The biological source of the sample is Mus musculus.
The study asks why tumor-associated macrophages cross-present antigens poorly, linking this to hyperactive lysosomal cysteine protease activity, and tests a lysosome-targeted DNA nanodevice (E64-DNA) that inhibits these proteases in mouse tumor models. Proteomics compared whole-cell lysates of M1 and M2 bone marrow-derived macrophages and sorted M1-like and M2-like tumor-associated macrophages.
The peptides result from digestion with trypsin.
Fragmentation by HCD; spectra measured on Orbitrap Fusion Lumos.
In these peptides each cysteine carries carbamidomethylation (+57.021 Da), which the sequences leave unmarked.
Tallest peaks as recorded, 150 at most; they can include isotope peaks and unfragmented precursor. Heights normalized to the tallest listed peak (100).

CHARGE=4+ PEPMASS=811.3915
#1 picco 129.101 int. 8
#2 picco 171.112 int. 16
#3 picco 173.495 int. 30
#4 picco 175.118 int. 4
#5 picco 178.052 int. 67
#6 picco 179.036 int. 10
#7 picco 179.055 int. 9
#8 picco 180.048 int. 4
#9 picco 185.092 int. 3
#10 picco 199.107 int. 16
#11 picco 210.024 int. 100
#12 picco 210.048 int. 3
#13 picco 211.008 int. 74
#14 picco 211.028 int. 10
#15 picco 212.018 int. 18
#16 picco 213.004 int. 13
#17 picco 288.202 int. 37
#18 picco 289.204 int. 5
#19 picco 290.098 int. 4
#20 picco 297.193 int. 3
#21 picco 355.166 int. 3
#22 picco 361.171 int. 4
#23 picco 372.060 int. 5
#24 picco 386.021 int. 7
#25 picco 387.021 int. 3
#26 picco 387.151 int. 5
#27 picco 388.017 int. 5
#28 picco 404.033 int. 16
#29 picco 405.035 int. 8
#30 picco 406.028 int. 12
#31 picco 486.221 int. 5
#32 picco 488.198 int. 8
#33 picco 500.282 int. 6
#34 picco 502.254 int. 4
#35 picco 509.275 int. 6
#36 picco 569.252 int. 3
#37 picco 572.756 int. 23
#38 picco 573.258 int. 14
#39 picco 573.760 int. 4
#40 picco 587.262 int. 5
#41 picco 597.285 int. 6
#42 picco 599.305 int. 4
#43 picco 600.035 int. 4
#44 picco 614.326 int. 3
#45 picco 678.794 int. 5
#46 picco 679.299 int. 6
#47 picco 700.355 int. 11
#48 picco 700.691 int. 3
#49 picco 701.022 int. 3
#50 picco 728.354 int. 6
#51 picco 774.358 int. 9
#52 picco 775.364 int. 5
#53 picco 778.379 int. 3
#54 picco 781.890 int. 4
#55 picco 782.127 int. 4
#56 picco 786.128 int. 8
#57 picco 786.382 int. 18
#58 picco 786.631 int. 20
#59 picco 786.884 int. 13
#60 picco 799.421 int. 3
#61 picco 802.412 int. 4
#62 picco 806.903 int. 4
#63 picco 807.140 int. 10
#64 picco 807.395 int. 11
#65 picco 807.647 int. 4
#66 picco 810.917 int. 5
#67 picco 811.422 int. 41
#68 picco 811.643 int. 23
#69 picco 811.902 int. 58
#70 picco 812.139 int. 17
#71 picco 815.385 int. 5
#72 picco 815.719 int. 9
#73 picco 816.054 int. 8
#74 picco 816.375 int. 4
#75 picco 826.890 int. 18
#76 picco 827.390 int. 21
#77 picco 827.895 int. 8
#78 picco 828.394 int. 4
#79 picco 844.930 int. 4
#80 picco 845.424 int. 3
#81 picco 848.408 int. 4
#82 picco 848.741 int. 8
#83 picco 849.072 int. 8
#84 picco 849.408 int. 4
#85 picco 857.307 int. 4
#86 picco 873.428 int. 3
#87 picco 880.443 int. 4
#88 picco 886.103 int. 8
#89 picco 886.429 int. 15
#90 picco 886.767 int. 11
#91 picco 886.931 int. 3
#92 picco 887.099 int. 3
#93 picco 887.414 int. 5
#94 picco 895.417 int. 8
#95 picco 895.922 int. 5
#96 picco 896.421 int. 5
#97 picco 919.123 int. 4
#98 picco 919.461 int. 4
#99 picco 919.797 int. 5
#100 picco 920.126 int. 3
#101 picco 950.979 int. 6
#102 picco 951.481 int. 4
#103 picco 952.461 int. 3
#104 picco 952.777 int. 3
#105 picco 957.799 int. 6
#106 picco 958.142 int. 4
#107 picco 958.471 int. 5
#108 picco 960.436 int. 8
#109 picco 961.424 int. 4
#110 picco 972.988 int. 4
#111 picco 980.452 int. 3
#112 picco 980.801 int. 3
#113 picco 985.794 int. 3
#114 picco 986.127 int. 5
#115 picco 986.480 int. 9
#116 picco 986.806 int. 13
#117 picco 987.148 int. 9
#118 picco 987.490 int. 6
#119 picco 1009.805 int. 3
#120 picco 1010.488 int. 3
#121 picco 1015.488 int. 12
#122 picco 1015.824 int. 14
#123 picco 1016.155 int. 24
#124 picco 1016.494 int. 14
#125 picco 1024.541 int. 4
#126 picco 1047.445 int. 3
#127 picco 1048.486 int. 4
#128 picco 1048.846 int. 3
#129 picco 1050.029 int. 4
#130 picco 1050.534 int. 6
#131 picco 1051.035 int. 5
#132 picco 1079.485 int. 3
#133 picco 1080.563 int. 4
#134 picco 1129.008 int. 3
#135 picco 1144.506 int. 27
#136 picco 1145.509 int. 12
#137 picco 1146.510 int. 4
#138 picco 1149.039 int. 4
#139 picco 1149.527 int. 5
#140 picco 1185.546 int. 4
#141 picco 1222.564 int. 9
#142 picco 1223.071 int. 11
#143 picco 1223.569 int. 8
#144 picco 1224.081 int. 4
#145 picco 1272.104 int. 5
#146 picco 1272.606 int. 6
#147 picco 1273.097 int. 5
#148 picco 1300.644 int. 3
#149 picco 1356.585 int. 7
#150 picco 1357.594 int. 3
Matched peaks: 175.12 y1 +R | 288.20 y2 +L | 500.28 y4 +PD | 614.33 y5 +N | 774.36 y6 +C | 960.44 y8 +GE | 1047.45 y9 +S | 1144.51 y10 +P | 572.76 y10 2+ | 1356.59 y12 +PD | 678.79 y12 2+ | 826.89 y15 2+ +PAK | 895.42 y16 2+ +H | 597.29 y16 3+ | 1149.04 y20 2+ | 1222.56 y21 2+ +F | 815.39 y21 3+ | 1272.10 y22 2+ +V | 848.41 y22 3+ | 886.10 y23 3+ +L | 919.12 y24 3+ +V | 986.48 y26 3+ +SD | 1015.49 y27 3+ +S | 786.13 y28 4+ +P | 199.11 b2 +TP | 488.20 b5 +SSD | 587.26 b6 +V | 700.36 b7 +L | 799.42 b8 +V | 1050.03 b19 2+ | 985.79 b27 3+ | 886.43 y16-H2O 2+ | 355.17 b4-H2O | 569.25 b6-H2O | 171.11 a2 | 806.90 p-H2O 4+ | 807.14 p-NH3 4+ | 290.10 int SSD | 297.19 int PAK | 387.15 int PSSD | 486.22 int PSSDV | 509.28 int PAKPD | 599.31 int PSSDVL | 289.20 y2 13C | 573.26 y10 2+ 13C | 573.76 y10 2+ 13C2 | 679.30 y12 2+ 13C | 775.36 y6 13C | 786.38 y28 4+ 13C | 786.63 y28 4+ 13C2 | 786.88 y28 4+ 13C3 | 807.40 p-NH3 4+ 13C | 807.65 p-NH3 4+ 13C2 | 815.72 y21 3+ 13C | 816.05 y21 3+ 13C2 | 827.39 y15 2+ 13C | 827.90 y15 2+ 13C2 | 828.39 y15 2+ 13C3 | 848.74 y22 3+ 13C | 849.07 y22 3+ 13C2 | 849.41 y22 3+ 13C3 | 886.93 y16-H2O 2+ 13C | 895.92 y16 2+ 13C | 896.42 y16 2+ 13C2 | 919.46 y24 3+ 13C | 919.80 y24 3+ 13C2 | 920.13 y24 3+ 13C3 | 986.13 b27 3+ 13C | 986.81 y26 3+ 13C | 987.15 y26 3+ 13C2 | 987.49 y26 3+ 13C3 | 1015.82 y27 3+ 13C | 1016.16 y27 3+ 13C2 | 1016.49 y27 3+ 13C3 | 1050.53 b19 2+ 13C | 1051.04 b19 2+ 13C2 | 1145.51 y10 13C | 1146.51 y10 13C2 | 1223.07 y21 2+ 13C | 1223.57 y21 2+ 13C2 | 1272.61 y22 2+ 13C | 1273.10 y22 2+ 13C2 | 1357.59 y12 13C
Candidate: TPSSDVLVFDYTKHPAKPDPSGECNPDLR
Estimated probability: 0.99
Runners-up: none
Modified residues: only the fixed ones | Formula: C141H216N38O48S | Calculated mass: 3241.5350 Da | Backbone bonds with an ion: 19 of 28 | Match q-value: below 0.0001 | From protein: Histone-binding protein RBBP7 (Rbbp7, Q60973) | Protein positions: 143-171 | Species: Mus musculus | Neutral mass: 3241.537 Da | Order not fixed by the main ion series: S4-D5, D10-K13, P15-K17, P18-D19, G22-E23, P26-D27